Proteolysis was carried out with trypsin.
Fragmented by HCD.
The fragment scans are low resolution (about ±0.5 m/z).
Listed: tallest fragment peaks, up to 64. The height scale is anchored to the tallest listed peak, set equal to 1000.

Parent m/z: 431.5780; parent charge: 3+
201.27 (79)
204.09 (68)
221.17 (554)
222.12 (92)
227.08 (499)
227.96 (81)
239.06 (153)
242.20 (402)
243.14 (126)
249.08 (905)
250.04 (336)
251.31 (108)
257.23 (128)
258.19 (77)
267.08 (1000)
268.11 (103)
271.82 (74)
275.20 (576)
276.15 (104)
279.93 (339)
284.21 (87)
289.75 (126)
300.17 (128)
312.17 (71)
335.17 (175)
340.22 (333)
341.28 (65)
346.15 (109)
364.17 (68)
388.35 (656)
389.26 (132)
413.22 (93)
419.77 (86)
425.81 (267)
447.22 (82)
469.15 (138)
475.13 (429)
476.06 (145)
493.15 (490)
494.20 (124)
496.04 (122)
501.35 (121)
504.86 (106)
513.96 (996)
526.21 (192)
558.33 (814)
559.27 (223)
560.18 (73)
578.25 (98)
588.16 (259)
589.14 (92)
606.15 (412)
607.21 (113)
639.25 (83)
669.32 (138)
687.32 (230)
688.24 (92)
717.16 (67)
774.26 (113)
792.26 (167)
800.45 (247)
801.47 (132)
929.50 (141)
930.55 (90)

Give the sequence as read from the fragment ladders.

Precursor neutral mass is 1291.712 Da (m/z 431.5780, charge state 3+).

y series | from C-terminus | start H2O + H+ (19.018):
y2 275.20: +256.18 = perhaps K/Q + K/Q
y3 388.35: +113.15 = L/I
y4 501.35: +113.00 = L/I
y5 558.33: +56.98 = G
y6 687.32: +128.99 = E
y7 800.45: +113.13 = L/I
y8 929.50: +129.05 = E
From: last y ion; to: whole peptide (MH+); difference: 363.22 = an unread stretch

The b ions, taken from the N-terminus, build up from a proton (1.007):
b2 267.08: +266.07 = tentatively E + H, order unknown
b3 364.17: +97.09 = P
b4 493.15: +128.98 = E
b5 606.15: +113.00 = L/I
b ion 792.26: +186.11 = tentatively W, or A + D, or E + G, or S + V, order unknown

From these steps alone: [266.07 Da]PELEGLL[256.18 Da]. L is written for L/I.

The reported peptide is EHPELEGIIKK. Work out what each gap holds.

EH accounts for the 266.07 gap (calc. 266.102).
KK accounts for the 256.18 gap (calc. 256.190).
Calculated mass 1291.714 Da; observed 1291.712 Da.

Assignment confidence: 0.99
Matched peaks: 267.08 b2, 513.96 y9++, 249.08 b2-H2O, 558.33 y5, 388.35 y3, 275.20 y2, 493.15 b4, 475.13 b4-H2O, 606.15 b5, 279.93 y5++, 425.81 prec-H2O+++, 800.45 y7, 687.32 y6, 559.27 y5 13C, 792.26 b7, 239.06 a2, 476.06 b4-H2O 13C, 929.50 y8, 801.47 y7 13C, 389.26 y3 13C, 494.20 b4 13C, 501.35 y4, 607.21 b5 13C, 774.26 b7-H2O, 251.31 y4++, 688.24 y6 13C, 930.55 y8 13C, 364.17 b3, 717.16 b6-H2O